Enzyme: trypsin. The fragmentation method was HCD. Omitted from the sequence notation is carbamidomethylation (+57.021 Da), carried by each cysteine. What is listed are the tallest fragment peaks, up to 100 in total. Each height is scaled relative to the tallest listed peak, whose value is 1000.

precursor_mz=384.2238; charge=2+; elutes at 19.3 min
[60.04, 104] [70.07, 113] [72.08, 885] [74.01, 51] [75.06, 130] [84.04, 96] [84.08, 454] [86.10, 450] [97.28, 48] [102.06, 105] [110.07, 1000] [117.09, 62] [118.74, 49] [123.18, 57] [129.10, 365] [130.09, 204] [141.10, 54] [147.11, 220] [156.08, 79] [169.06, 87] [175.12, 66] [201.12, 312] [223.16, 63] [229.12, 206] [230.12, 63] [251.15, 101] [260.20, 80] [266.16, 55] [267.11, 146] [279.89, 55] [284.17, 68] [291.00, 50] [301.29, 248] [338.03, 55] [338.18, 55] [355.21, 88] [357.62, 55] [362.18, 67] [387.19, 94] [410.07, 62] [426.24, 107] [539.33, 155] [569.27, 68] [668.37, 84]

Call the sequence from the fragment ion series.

The precursor at m/z 384.2238, charge 2+, has a neutral mass of 766.433 Da.

The y series goes from the C-terminus, and its starting value is water plus a proton (19.018):
y1 147.11: +128.09 = K
y2 284.17: +137.06 = H
y3 355.21: +71.04 = A
y4 426.24: +71.03 = A
y5 539.33: +113.09 = L/I
y6 668.37: +129.04 = E
Delta mass, final y ion to intact peptide (MH+): 99.07 = V

The spectrum matches VELAAHK, whose calculated mass is 766.434 Da. The ladders do not distinguish L from I.

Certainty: near certain, 99%
Fragment assignments: 110.07 = imm H; 72.08 = imm V; 84.08 = imm K-NH3; 86.10 = imm L/I; 129.10 = y1-H2O; 201.12 = a2; 147.11 = y1; 229.12 = b2; 130.09 = y1-NH3; 539.33 = y5; 426.24 = y4; 102.06 = imm E; 84.04 = imm E-H2O; 355.21 = y3; 668.37 = y6; 284.17 = y2; 266.16 = y2-H2O; 338.18 = y3-NH3